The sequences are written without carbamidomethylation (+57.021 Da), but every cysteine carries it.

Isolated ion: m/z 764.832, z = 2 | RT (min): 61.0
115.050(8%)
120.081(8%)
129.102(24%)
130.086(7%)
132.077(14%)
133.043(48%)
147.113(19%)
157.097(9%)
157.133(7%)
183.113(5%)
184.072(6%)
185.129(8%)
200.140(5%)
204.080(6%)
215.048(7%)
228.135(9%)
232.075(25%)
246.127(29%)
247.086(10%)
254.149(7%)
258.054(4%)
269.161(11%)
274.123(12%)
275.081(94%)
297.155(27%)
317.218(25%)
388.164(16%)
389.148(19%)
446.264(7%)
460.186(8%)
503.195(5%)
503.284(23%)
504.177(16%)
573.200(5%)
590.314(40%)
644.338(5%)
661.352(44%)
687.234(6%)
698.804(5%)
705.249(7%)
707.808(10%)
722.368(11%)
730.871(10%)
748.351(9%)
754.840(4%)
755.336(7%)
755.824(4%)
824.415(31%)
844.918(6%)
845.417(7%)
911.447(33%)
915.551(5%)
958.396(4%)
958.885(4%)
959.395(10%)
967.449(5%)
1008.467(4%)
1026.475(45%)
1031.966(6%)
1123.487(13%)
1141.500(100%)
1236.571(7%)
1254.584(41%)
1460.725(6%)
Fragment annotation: y1 (147.113), y3 (317.218), y4 (446.264), y5 (503.284), y6 (590.314), y7 (661.352), y8 (824.415), y9 (911.447), y10 (1026.475), y11 (1141.500), y12 (1254.584), y13++ (707.808), b1 (115.050), b2 (275.081), b3 (388.164), b4 (503.195), b6 (705.249), y1-H2O (129.102), y1-NH3 (130.086), y10-H2O (1008.467), y11-H2O (1123.487), y12-H2O (1236.571), y13-H2O++ (698.804), b6-H2O (687.234), a2 (247.086), p-H2O++ (755.824), internal CL-CO (246.127), internal CL (274.123), internal CLD (389.148), internal CLDD (504.177), C(cam) immonium (133.043)
Match: [+43.0058]-ACLDDSYASGEGLK
Estimated confidence: very strong
Formula: C62H97N17O26S | Source protein: IQ motif and SEC7 domain-containing protein 1 (IQSEC1, Q6DN90) | Location: 905-918 | Taxon: Homo sapiens | Precursor neutral mass: 1527.649 Da | Residues the ladder does not order: G12-L13

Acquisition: The sample was taken from Homo sapiens. Experimental condition: strain: U2OS; treatment: untreated; time: 0 h; extract: His10-SUMO-2 conjugate purification (denaturing). enzyme=trypsin. Fragmentation | HCD.